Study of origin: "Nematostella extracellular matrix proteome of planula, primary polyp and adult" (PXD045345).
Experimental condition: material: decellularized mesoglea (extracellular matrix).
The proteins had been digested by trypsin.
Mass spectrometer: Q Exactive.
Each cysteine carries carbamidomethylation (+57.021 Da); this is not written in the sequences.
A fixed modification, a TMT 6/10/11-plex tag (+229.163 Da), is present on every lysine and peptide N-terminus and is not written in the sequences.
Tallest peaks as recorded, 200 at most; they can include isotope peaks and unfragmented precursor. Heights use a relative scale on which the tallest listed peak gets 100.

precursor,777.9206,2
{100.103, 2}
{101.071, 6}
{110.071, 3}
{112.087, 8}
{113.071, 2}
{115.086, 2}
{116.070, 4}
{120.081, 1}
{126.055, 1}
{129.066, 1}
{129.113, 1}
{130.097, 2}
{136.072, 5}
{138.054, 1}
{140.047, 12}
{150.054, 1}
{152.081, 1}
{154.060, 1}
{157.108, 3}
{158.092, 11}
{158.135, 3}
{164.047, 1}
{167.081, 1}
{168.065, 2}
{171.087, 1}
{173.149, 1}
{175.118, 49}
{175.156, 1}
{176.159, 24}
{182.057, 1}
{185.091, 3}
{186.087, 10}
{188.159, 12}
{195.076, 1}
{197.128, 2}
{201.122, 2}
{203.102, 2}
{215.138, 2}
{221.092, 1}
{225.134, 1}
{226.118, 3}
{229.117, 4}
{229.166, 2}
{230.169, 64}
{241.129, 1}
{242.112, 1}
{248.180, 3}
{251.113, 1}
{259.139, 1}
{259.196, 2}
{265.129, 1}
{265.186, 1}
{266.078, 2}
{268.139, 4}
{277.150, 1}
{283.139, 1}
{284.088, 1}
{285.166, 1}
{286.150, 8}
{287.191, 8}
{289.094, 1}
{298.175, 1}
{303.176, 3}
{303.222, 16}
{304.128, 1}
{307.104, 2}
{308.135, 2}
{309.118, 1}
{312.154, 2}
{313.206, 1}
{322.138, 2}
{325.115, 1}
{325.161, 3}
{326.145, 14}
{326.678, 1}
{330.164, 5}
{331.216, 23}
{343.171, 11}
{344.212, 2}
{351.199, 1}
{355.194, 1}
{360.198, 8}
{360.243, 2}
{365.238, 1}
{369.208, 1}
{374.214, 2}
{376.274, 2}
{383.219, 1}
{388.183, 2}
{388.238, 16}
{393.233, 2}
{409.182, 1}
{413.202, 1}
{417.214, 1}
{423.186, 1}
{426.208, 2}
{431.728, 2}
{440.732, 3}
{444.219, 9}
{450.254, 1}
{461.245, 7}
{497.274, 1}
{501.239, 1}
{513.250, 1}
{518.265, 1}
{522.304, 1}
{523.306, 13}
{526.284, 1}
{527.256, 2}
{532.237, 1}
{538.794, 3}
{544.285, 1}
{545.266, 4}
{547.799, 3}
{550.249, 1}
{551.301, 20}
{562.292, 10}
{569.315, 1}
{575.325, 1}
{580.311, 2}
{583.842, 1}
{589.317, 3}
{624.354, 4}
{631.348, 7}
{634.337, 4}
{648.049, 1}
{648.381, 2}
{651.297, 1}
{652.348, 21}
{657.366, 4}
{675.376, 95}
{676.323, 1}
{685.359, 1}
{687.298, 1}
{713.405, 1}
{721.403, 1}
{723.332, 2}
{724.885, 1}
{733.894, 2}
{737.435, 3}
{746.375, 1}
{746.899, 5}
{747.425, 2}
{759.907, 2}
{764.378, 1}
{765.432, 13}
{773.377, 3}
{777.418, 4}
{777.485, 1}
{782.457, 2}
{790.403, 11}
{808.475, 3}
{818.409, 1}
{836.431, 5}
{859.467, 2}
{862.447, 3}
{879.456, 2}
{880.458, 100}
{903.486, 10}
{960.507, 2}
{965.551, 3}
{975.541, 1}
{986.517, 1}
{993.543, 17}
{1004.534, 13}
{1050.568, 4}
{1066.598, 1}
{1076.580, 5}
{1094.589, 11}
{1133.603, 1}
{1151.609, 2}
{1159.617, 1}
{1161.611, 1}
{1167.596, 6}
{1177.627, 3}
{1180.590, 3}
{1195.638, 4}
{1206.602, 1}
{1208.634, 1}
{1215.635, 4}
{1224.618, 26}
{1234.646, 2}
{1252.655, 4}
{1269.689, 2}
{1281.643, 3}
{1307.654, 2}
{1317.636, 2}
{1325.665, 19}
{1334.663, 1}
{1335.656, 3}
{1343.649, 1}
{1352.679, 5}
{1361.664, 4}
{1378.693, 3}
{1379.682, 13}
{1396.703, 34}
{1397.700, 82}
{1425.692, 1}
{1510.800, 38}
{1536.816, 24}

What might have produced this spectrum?
TGYTLDITTGQR [0.99]

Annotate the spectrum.
m/z 175.118: y1
m/z 303.176: y2
m/z 360.198: y3
m/z 461.245: y4
m/z 562.292: y5
m/z 675.376: y6
m/z 790.403: y7
m/z 903.486: y8
m/z 1004.534: y9
m/z 1167.596: y10
m/z 1224.618: y11
m/z 331.216: b1
m/z 388.238: b2
m/z 551.301: b3
m/z 652.348: b4
m/z 765.432: b5
m/z 880.458: b6
m/z 993.543: b7
m/z 1094.589: b8
m/z 1195.638: b9
m/z 1252.655: b10
m/z 157.108: y1-H2O
m/z 158.092: y1-NH3
m/z 285.166: y2-H2O
m/z 286.150: y2-NH3
m/z 343.171: y3-NH3
m/z 444.219: y4-NH3
m/z 544.285: y5-H2O
m/z 545.266: y5-NH3
m/z 657.366: y6-H2O
m/z 773.377: y7-NH3
m/z 986.517: y9-H2O
m/z 1206.602: y11-H2O
m/z 634.337: b4-H2O
m/z 747.425: b5-H2O
m/z 862.447: b6-H2O
m/z 1076.580: b8-H2O
m/z 1177.627: b9-H2O
m/z 1234.646: b10-H2O
m/z 303.222: a1
m/z 360.243: a2
m/z 523.306: a3
m/z 624.354: a4
m/z 737.435: a5
m/z 965.551: a7
m/z 1066.598: a8
m/z 185.091: int(TT-H2O)
m/z 186.087: int(GQ)
m/z 197.128: int(TL-H2O)
m/z 201.122: int(LD-CO)
m/z 203.102: int(TT)
m/z 215.138: int(TL)
m/z 221.092: int(GY)
m/z 229.117: int(LD)
m/z 304.128: int(GYT-H2O)
m/z 312.154: int(TLD-H2O)
m/z 322.138: int(GYT)
m/z 330.164: int(TLD)
m/z 388.183: int(TTGQ)
m/z 101.071: imm(Q)
m/z 112.087: imm(R-NH3)
m/z 129.113: imm(R)
m/z 230.169: intact tag